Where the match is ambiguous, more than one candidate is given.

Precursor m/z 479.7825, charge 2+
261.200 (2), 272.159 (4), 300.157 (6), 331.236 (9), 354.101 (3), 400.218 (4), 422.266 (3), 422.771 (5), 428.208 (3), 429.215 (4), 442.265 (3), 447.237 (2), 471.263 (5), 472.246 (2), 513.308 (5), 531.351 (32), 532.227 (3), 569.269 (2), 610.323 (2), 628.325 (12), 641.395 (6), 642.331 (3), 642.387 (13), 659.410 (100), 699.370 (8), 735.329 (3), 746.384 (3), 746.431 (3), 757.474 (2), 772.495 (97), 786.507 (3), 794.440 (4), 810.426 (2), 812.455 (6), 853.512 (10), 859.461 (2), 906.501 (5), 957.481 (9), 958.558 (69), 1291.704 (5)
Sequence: DALQK[Lactyl]ALK
Confidence: 0.75
Other possibilities: none in contention
Neutral mass: 957.550 Da
Fragment ions: 659.410: y5, 772.495: y6, 958.558: precursor, 531.351: y4, 642.387: y5-NH3, 628.325: b5, 331.236: y3, 699.370: b6, 812.455: b7, 300.157: b3, 513.308: internal-ALQK[Lactyl], 400.218: internal-QK[Lactyl]A, 794.440: b7-H2O, 272.159: a3, 442.265: internal-LQK[Lactyl], 422.266: y7++, 610.323: b5-H2O

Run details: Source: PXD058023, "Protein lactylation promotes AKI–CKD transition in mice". Derived from Mus musculus. Experimental condition: material: kidney. Proteolysis: trypsin. MS/MS acquired on timsTOF Pro. Fragments with a clear isotope pattern were recalculated as singly charged ions.